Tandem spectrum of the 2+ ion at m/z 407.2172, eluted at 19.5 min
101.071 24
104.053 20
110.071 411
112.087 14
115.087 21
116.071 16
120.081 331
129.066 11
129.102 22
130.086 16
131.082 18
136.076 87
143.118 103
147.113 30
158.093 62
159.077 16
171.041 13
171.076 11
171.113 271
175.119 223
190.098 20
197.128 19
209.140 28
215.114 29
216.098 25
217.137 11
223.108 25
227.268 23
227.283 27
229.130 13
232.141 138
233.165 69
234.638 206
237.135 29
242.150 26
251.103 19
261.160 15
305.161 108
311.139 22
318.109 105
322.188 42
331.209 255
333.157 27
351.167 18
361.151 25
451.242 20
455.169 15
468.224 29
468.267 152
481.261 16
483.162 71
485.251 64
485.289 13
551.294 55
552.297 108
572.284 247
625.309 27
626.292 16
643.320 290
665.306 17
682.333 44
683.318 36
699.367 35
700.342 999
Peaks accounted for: 175.12 y1 +R, 322.19 y2 +F, 485.25 y3 +Y, 572.28 y4 +S, 643.32 y5 +A, 700.34 y6 +G, 171.11 b2 +LG, 242.15 b3 +A, 158.09 y1-NH3, 305.16 y2-NH3, 468.22 y3-NH3, 625.31 y5-H2O, 626.29 y5-NH3, 682.33 y6-H2O, 683.32 y6-NH3, 143.12 a2, 101.07 internal GA-CO, 129.07 internal GA, 131.08 internal AS-CO, 159.08 internal AS, 216.10 internal GAS, 223.11 internal SY-CO, 251.10 internal SY, 311.14 internal YF, 112.09 immonium R-NH3, 120.08 immonium F, 136.08 immonium Y
Ranked matches:
1. LGASYFR: 99%
Modifications: none
Elemental formula: C38H56N10O10
Error: +2.2 ppm
Backbone bonds with an ion: 6 of 6
Cleavage: one end was not made by the enzyme
Residues the ladder does not order: none

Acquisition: Digestion of the proteins employed trypsin. Fragmentation by HCD.